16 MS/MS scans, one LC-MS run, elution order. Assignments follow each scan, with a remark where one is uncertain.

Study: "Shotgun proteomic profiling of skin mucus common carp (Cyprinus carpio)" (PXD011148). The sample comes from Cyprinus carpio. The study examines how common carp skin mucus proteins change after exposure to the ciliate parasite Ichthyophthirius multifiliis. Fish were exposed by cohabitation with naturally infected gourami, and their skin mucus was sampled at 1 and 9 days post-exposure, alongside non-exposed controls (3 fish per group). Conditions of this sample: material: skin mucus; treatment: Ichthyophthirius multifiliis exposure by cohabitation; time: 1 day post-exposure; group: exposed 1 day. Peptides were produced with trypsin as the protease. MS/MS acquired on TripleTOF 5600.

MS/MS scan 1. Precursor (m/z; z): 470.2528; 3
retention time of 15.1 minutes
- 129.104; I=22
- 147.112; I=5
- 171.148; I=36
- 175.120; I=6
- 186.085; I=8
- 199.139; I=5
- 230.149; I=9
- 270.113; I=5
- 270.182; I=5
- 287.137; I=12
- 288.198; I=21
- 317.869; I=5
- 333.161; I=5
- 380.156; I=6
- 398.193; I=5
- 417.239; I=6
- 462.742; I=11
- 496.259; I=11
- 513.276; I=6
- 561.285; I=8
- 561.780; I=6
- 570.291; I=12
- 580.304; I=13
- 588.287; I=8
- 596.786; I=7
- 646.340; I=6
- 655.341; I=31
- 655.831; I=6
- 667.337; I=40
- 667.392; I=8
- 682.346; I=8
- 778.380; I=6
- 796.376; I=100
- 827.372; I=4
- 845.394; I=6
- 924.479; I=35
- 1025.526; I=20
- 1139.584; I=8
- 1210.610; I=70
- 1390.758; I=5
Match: VVANTKESYELR, 99%
Labelled peaks: y6 796.376, y10 1210.610, y5 667.337, a2 171.148, y7 924.479, y11(2+) 655.341, y2 288.198, y8 1025.526, y4 580.304, y9(2+) 570.291, int. ANT 287.137, y7(2+) 462.742, int. TK 230.149, b10(2+) 561.285, y9 1139.584, y3 417.239, y8(2+) 513.276, y9-NH3(2+) 561.780, y11-H2O(2+) 646.340, y1 175.120, y6-H2O 778.380, b3 270.182

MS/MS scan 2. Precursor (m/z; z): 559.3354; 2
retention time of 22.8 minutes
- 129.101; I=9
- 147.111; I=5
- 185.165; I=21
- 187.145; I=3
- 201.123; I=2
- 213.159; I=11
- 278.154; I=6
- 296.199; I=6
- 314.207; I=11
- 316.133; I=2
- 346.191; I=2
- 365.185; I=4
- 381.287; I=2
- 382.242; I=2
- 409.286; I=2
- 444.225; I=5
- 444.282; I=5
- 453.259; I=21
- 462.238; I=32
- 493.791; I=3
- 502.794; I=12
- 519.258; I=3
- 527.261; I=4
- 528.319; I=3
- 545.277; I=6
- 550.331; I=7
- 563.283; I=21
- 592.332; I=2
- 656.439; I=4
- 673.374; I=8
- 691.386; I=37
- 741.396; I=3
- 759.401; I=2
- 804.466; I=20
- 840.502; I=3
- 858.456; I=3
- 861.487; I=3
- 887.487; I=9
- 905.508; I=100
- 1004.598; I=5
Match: IVTLKTPSMK, 99%
Labelled peaks: y8 905.508, y6 691.386, y4 462.238, a2 185.165, y5 563.283, y8(2+) 453.259, y7 804.466, y9(2+) 502.794, b2 213.159, b3 314.207, y1-H2O 129.101, y8-H2O 887.487, y6-H2O 673.374, prec-H2O(2+) 550.331, y5-H2O 545.277, b3-H2O 296.199, y2 278.154, y9 1004.598, y4-H2O 444.225, int. TLKT 444.282, y1 147.111, y3 365.185, b6 656.439, y9-H2O(2+) 493.791, int. PSM 316.133, int. VT 201.123, b4-H2O 409.286, y6(2+) 346.191

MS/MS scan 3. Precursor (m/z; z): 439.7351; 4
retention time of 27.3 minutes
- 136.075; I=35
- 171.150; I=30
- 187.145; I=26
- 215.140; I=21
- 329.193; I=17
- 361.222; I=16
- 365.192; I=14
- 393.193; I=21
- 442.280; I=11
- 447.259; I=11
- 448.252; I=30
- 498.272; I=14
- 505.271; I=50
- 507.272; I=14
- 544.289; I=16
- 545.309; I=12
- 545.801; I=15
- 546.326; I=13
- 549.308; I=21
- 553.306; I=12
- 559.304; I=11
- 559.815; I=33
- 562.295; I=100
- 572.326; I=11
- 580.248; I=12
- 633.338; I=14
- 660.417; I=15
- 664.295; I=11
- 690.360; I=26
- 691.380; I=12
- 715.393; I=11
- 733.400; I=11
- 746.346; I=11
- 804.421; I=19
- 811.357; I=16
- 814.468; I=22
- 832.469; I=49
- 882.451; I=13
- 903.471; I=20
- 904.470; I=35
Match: IAVGHAPSVYAGAGGSSVR, 99%
Labelled peaks: y6 562.295, y5 505.271, b9 832.469, imm(Y) 136.075, y4 448.252, y8 690.360, b9-H2O 814.468, b6 549.308, y3 361.222, y6-H2O 544.289, int. AVGH 365.192, b10(2+) 498.272, y7 633.338, b8-H2O 715.393, b8 733.400

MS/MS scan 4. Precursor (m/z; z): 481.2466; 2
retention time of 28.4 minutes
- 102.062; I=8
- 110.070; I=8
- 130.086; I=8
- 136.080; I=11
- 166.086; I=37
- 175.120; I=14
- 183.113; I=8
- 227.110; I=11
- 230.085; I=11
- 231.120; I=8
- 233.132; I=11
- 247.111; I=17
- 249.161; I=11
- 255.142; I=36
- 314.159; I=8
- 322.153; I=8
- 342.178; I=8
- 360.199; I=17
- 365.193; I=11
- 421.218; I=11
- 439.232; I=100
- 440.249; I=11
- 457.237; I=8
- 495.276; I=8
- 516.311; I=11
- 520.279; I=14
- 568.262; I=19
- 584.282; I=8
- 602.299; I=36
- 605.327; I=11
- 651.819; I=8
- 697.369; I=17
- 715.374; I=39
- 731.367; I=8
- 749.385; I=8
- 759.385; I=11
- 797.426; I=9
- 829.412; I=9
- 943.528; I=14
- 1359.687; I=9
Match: VM[+15.9949]LYPSHV, 99%
Labelled peaks: y4 439.232, y6 715.374, y5 602.299, y2 255.142, b3 360.199, y6-H2O 697.369, b2 247.111, y4-H2O 421.218, int. PSH 322.153, y3 342.178, imm(H) 110.070, b2-CH4SO 183.113, y5-H2O 584.282

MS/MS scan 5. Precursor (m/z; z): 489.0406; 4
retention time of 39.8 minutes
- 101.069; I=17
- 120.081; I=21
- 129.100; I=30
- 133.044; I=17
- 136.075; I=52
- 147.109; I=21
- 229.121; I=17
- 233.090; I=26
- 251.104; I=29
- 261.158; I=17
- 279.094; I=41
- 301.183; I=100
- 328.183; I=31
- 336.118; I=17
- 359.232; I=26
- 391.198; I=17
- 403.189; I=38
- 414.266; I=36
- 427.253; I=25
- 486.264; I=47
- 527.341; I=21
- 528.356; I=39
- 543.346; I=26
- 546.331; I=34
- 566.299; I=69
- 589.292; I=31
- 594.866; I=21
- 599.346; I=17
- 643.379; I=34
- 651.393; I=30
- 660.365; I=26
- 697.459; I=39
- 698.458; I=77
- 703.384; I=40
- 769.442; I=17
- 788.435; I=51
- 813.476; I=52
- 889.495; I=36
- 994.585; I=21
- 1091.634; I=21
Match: VVEVVAAPPPPKPEPVVTK, 90%
Labelled peaks: y16(2+) 813.476, y12(2+) 643.379, y10(2+) 546.331, b3 328.183, y1-H2O 129.100, y5 543.346, b4 427.253, y1 147.109, y9 994.585, y10 1091.634, y7 769.442

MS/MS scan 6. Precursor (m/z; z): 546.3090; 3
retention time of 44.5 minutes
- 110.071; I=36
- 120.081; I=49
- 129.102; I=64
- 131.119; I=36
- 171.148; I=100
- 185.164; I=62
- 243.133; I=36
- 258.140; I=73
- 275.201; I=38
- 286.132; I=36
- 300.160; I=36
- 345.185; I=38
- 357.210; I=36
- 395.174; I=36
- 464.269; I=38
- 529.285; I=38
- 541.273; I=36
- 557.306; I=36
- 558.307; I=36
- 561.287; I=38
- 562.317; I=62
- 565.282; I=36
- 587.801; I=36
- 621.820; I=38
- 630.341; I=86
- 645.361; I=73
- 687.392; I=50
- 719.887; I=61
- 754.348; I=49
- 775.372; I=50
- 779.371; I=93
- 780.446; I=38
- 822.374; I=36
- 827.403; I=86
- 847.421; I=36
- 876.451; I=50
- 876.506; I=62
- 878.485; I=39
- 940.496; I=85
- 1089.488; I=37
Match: VVSAVLQLGNM[+15.9949]SFKK, 90%
Labelled peaks: a2 171.148, y7 827.403, y8 940.496, y1-H2O 129.102, y13(2+) 719.887, imm(F) 120.081, b4 357.210

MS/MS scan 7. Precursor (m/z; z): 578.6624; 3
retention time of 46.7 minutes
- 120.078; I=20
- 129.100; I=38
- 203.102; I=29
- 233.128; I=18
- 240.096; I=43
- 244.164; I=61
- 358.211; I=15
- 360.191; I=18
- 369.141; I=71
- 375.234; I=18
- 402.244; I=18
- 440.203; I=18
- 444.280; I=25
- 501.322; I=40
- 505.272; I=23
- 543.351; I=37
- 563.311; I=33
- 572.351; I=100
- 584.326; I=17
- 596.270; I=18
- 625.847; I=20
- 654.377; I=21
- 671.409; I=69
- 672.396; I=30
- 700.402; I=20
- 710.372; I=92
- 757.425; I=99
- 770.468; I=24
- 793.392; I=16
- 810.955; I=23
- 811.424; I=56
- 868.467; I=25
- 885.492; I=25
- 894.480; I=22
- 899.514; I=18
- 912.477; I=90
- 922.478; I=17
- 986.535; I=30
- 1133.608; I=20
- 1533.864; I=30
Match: LKPYVFTQGQAVLNR, 99%
Labelled peaks: y5 572.351, y7 757.425, y4 501.322, y9 986.535, y8-NH3 868.467, y8 885.492, y14(2+) 810.955, imm(F) 120.078, y6 700.402, y10 1133.608, y3 402.244, int. PYV 360.191

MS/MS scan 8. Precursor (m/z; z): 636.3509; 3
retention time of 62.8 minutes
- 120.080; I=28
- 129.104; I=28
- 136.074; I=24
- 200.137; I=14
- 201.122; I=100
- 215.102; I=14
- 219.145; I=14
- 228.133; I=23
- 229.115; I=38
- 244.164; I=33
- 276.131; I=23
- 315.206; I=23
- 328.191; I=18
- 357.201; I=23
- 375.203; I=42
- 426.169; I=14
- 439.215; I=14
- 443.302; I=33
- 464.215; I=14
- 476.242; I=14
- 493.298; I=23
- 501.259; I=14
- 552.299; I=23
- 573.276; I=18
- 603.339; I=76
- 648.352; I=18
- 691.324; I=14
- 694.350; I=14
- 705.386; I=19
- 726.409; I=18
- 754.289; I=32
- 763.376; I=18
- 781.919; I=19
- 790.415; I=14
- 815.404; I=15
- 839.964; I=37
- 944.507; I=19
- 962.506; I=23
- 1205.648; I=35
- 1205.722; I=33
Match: DIVQFVPFKQFDKAPK, 99%
Labelled peaks: a2 201.122, y10(2+) 603.339, int. VQF 375.203, b2 229.115, y14(2+) 839.964, y10 1205.648, y2 244.164, y4 443.302, imm(F) 120.080, int. VQ 228.133, y3 315.206, y6 705.386, y13-NH3(2+) 781.919, y8-NH3 944.507, b3 328.191, int. PFKQF 648.352, y12(2+) 726.409, int. PFKQFD 763.376, int. KA 200.137, b4-NH3 439.215

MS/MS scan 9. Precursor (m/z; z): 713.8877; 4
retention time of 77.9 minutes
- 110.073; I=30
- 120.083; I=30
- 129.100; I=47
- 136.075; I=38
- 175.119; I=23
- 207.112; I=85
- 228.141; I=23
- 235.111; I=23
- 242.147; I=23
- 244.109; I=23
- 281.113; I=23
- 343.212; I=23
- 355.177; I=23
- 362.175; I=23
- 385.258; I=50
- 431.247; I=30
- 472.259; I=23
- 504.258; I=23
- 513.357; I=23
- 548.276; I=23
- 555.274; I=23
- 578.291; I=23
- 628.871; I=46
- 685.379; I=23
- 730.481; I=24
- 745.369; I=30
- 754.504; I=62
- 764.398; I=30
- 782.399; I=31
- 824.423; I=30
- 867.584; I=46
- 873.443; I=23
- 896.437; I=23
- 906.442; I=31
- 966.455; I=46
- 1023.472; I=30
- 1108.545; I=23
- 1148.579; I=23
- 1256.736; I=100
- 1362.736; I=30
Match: SFTISRVQSSFNLEPYEIQIKPLR, 90%
Labelled peaks: y10 1256.736, a2 207.112, y6 754.504, y3 385.258, y7 867.584, y10(2+) 628.871, imm(Y) 136.075, imm(F) 120.083, y1 175.119, y4 513.357, b2 235.111, int. SRV 343.212

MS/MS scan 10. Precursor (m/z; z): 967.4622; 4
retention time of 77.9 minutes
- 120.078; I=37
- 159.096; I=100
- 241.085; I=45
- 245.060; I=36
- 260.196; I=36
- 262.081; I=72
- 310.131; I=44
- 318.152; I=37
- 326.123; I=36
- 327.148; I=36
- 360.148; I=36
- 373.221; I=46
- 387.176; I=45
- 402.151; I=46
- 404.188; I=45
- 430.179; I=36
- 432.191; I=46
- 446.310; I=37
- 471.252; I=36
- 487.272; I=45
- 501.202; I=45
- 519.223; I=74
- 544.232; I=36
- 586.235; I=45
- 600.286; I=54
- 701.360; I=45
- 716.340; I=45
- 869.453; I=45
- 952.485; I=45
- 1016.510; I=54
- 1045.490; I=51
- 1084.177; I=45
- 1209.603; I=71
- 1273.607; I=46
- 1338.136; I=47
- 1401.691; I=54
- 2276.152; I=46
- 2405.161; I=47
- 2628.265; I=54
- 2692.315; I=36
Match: VAM[+15.9949]NSVINGSWGTEESVSDNPFKKGEAFEM[+15.9949]FSVIK, 90%
Labelled peaks: b5 519.223, b6-H2O 600.286, y8 1016.510, y12 1401.691, y24-NH3(2+) 1338.136, y21 2405.161, y11 1273.607, int. PFK 373.221, b4 432.191, y20 2276.152, y12(2+) 701.360, y7 869.453, b3 318.152, y24 2692.315, y2 260.196

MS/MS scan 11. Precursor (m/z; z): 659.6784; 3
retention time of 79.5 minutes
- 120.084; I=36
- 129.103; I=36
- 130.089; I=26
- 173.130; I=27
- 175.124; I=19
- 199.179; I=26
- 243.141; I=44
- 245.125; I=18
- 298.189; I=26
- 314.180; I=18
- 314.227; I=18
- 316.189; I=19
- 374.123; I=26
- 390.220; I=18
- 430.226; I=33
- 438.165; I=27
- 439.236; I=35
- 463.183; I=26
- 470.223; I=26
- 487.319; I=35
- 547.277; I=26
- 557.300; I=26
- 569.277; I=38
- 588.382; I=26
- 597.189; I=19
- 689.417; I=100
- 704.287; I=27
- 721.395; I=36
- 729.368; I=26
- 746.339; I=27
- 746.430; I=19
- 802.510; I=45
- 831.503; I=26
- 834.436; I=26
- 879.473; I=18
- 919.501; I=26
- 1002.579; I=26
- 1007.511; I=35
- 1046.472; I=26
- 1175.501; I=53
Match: LAGADM[+15.9949]EISAAELTTILNK, 90%
Labelled peaks: y6 689.417, y7 802.510, y1-H2O 129.103, y4 487.319, b7 704.287, y5 588.382, y9 1002.579, b11 1046.472

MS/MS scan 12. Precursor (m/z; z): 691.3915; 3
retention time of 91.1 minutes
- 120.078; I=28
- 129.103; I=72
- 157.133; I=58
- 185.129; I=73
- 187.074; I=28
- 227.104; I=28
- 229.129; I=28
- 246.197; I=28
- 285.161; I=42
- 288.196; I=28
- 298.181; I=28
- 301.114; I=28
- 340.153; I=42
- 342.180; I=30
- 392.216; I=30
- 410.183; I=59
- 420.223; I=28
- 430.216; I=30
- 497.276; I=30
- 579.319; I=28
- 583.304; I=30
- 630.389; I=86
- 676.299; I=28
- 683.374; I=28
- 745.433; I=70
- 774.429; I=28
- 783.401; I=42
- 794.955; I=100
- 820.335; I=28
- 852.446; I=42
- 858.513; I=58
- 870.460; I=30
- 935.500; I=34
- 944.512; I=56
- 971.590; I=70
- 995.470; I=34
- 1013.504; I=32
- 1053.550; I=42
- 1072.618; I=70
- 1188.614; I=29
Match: AIEGIGTTEKTLIDILTQR, 90%
Labelled peaks: y14(2+) 794.955, y5 630.389, b2 185.129, y8 971.590, y9 1072.618, y6 745.433, a2 157.133, y7 858.513, y17(2+) 944.512, y17-H2O(2+) 935.500

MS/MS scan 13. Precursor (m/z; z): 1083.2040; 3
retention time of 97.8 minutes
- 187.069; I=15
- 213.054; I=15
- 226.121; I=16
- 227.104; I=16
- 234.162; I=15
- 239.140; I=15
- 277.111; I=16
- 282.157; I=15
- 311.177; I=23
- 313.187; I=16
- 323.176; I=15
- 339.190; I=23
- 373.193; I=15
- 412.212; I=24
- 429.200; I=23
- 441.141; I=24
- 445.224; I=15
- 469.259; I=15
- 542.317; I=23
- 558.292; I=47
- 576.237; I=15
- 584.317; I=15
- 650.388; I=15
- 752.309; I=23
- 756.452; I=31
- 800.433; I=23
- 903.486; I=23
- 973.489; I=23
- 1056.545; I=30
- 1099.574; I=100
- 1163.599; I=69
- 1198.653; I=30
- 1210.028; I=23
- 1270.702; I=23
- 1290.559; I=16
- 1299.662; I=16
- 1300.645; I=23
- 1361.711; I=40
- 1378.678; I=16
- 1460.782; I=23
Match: GEAFEMFSVIKSEGFQVYVNGKELYTFK, 90%
Labelled peaks: y9 1099.574, y4 558.292, y11 1361.711, y10 1198.653, y6 800.433, y12 1460.782, b2 187.069

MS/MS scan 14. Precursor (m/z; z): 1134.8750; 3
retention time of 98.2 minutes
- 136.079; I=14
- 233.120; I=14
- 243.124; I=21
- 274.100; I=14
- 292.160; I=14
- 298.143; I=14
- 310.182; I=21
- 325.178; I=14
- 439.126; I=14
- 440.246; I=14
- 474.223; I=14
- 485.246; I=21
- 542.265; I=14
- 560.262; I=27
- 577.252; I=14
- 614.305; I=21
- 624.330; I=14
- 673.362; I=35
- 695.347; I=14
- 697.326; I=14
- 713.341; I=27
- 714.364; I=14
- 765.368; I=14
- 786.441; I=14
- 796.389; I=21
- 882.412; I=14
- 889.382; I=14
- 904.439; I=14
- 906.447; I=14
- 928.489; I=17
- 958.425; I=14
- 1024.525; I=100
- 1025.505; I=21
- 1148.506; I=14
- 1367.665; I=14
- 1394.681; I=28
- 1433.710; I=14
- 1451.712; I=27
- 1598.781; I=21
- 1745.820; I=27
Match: VEGGDRVPVDPSTYGQFFGGDC[+57.0215]YLILYSYK, 90%
Labelled peaks: b10 1024.525, y5 673.362, y11 1394.681, y4 560.262, y12 1451.712, y14 1745.820, y2 310.182, b6 614.305, y13 1598.781, y4-H2O 542.265, b15(2+) 765.368, y6 786.441, y12-H2O 1433.710, imm(Y) 136.079, b7-H2O 695.347

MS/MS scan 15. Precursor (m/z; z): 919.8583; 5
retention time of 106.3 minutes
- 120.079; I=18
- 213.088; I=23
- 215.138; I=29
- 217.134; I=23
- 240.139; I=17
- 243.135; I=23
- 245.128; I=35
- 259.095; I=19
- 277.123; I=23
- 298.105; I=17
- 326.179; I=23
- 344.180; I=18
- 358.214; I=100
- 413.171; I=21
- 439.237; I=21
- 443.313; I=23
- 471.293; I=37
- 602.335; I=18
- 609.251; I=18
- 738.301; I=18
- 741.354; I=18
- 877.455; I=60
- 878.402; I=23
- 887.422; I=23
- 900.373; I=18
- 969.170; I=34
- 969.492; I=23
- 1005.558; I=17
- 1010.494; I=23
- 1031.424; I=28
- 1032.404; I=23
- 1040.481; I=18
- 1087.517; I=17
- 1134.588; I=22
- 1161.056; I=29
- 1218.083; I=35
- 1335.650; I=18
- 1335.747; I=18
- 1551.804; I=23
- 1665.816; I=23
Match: EITFENGEELTEEGIPFLILFHQKDDTDSLEKFQQEVAR, 60%
Labelled peaks: int. IPF 358.214, y7 877.455, a2 215.138, y19(2+) 1161.056, b9-H2O 1031.424, b2 243.135, y17-NH3(2+) 1010.494, b9-NH3 1032.404, y14 1665.816, y9 1134.588, y7(2+) 439.237, b23-NH3(2+) 1335.650, imm(F) 120.079, b3 344.180, y5 602.335, y8 1005.558, y18(2+) 1087.517

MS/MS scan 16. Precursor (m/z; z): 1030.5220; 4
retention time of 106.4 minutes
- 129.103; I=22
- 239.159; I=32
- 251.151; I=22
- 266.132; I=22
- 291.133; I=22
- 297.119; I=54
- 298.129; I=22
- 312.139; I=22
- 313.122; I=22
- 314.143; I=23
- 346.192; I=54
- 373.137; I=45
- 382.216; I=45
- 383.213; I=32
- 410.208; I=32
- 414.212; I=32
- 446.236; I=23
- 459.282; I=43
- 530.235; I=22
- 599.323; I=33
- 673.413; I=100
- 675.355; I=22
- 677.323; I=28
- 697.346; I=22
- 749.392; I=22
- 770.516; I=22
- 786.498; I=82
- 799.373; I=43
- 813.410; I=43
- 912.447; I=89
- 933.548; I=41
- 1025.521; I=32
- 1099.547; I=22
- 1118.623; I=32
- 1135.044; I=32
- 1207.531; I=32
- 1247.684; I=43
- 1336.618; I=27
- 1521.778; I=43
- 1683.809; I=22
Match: QQGIQEDLIQSDAQALLAAGEQKYGTDEGQFITILGNR, 60%
Labelled peaks: b8 912.447, y7 786.498, b3-NH3 297.119, b7 799.373, y11 1247.684, y8 933.548, b4-NH3 410.208, b9 1025.521, y10 1118.623, b3 314.143, int. GQFI 446.236, y15 1683.809